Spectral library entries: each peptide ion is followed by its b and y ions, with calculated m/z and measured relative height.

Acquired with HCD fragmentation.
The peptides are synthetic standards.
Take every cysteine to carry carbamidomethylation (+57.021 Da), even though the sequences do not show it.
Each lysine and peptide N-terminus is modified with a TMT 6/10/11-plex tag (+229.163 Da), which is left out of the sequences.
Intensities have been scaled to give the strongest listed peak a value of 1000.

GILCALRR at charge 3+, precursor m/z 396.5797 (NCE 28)
Mz:166.11 | rel:10 | annotation:y2++
Mz:175.12 | rel:650 | annotation:y1+
Mz:222.66 | rel:60 | annotation:y3++
Mz:258.17 | rel:120 | annotation:y4++
Mz:287.19 | rel:40 | annotation:b1+
Mz:331.22 | rel:60 | annotation:y2+
Mz:338.19 | rel:90 | annotation:y5++
Mz:394.73 | rel:80 | annotation:y6++
Mz:400.28 | rel:1000 | annotation:b2+
Mz:444.30 | rel:70 | annotation:y3+
Mz:451.27 | rel:40 | annotation:y7++
Mz:507.31 | rel:600 | annotation:b7++
Mz:513.36 | rel:640 | annotation:b3+
Mz:673.39 | rel:100 | annotation:b4+
Mz:675.37 | rel:50 | annotation:y5+
Mz:744.43 | rel:80 | annotation:b5+
Mz:857.51 | rel:40 | annotation:b6+

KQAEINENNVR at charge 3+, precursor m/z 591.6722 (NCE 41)
Mz:175.12 | rel:990 | annotation:y1+
Mz:274.19 | rel:120 | annotation:y2+
Mz:294.22 | rel:170 | annotation:b1++
Mz:358.25 | rel:290 | annotation:b2++
Mz:388.23 | rel:90 | annotation:y3+
Mz:393.77 | rel:220 | annotation:b3++
Mz:458.29 | rel:1000 | annotation:b4++
Mz:502.27 | rel:290 | annotation:y4+
Mz:514.83 | rel:350 | annotation:b5++
Mz:571.85 | rel:640 | annotation:b6++
Mz:587.43 | rel:80 | annotation:b1+
Mz:631.32 | rel:100 | annotation:y5+
Mz:636.37 | rel:450 | annotation:b7++
Mz:693.39 | rel:360 | annotation:b8++
Mz:745.36 | rel:330 | annotation:y6+
Mz:750.41 | rel:170 | annotation:b9++
Mz:858.44 | rel:250 | annotation:y7+
Mz:915.57 | rel:140 | annotation:b4+
Mz:987.49 | rel:150 | annotation:y8+
Mz:1058.52 | rel:250 | annotation:y9+
Mz:1186.58 | rel:180 | annotation:y10+

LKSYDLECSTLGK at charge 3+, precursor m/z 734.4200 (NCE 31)
Mz:343.25 | rel:40 | annotation:b1+
Mz:350.76 | rel:50 | annotation:b2++
Mz:376.28 | rel:110 | annotation:y1+
Mz:394.28 | rel:30 | annotation:b3++
Mz:433.30 | rel:640 | annotation:y2+
Mz:447.75 | rel:20 | annotation:y6++
Mz:475.81 | rel:70 | annotation:b4++
Mz:533.32 | rel:1000 | annotation:b5++
Mz:546.38 | rel:320 | annotation:y3+
Mz:589.86 | rel:190 | annotation:b6++
Mz:647.43 | rel:230 | annotation:y4+
Mz:654.38 | rel:500 | annotation:b7++
Mz:700.51 | rel:20 | annotation:b2+
Mz:777.92 | rel:210 | annotation:b9++
Mz:828.44 | rel:240 | annotation:b10++
Mz:884.98 | rel:130 | annotation:b11++
Mz:894.49 | rel:240 | annotation:y6+
Mz:913.49 | rel:50 | annotation:b12++
Mz:930.00 | rel:60 | annotation:y12++
Mz:950.61 | rel:10 | annotation:b4+
Mz:1065.63 | rel:80 | annotation:b5+
Mz:1136.62 | rel:220 | annotation:y8+
Mz:1178.72 | rel:40 | annotation:b6+
Mz:1251.65 | rel:30 | annotation:y9+
Mz:1307.76 | rel:70 | annotation:b7+
Mz:1467.79 | rel:10 | annotation:b8+

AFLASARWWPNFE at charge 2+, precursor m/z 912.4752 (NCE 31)
Mz:148.06 | rel:20 | annotation:y1+
Mz:295.13 | rel:140 | annotation:y2+
Mz:301.21 | rel:800 | annotation:b1+
Mz:409.17 | rel:60 | annotation:y3+
Mz:448.28 | rel:600 | annotation:b2+
Mz:473.79 | rel:250 | annotation:b7++
Mz:506.22 | rel:1000 | annotation:y4+
Mz:561.36 | rel:450 | annotation:b3+
Mz:566.83 | rel:140 | annotation:b8++
Mz:632.40 | rel:280 | annotation:b4+
Mz:659.87 | rel:540 | annotation:b9++
Mz:692.30 | rel:170 | annotation:y5+
Mz:708.39 | rel:130 | annotation:b10++
Mz:719.43 | rel:110 | annotation:b5+
Mz:765.41 | rel:570 | annotation:b11++
Mz:790.47 | rel:80 | annotation:b6+
Mz:838.95 | rel:390 | annotation:b12++
Mz:878.38 | rel:10 | annotation:y6+
Mz:946.57 | rel:120 | annotation:b7+
Mz:1034.48 | rel:40 | annotation:y7+
Mz:1105.52 | rel:50 | annotation:y8+
Mz:1132.65 | rel:60 | annotation:b8+
Mz:1192.55 | rel:130 | annotation:y9+
Mz:1263.59 | rel:200 | annotation:y10+
Mz:1318.73 | rel:210 | annotation:b9+
Mz:1376.67 | rel:120 | annotation:y11+
Mz:1523.74 | rel:110 | annotation:y12+

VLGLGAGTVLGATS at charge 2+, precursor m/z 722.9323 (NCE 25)
Mz:207.10 | rel:613 | annotation:y2+
Mz:278.13 | rel:97 | annotation:y3+
Mz:329.24 | rel:65 | annotation:b1+
Mz:335.16 | rel:129 | annotation:y4+
Mz:442.32 | rel:97 | annotation:b2+
Mz:448.24 | rel:484 | annotation:y5+
Mz:547.31 | rel:32 | annotation:y6+
Mz:612.43 | rel:258 | annotation:b4+
Mz:669.45 | rel:97 | annotation:b5+
Mz:740.49 | rel:290 | annotation:b6+
Mz:797.51 | rel:194 | annotation:b7+
Mz:898.56 | rel:677 | annotation:b8+
Mz:997.62 | rel:1000 | annotation:b9+
Mz:1110.71 | rel:742 | annotation:b10+
Mz:1167.73 | rel:290 | annotation:b11+
Mz:1238.77 | rel:290 | annotation:b12+

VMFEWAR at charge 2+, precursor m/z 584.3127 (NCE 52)
Mz:175.12 | rel:1000 | annotation:y1+
Mz:246.16 | rel:140 | annotation:y2+
Mz:329.24 | rel:920 | annotation:b1+
Mz:432.24 | rel:140 | annotation:y3+
Mz:460.28 | rel:760 | annotation:b2+
Mz:561.28 | rel:20 | annotation:y4+
Mz:607.35 | rel:230 | annotation:b3+
Mz:736.39 | rel:110 | annotation:b4+
Mz:839.39 | rel:20 | annotation:y6+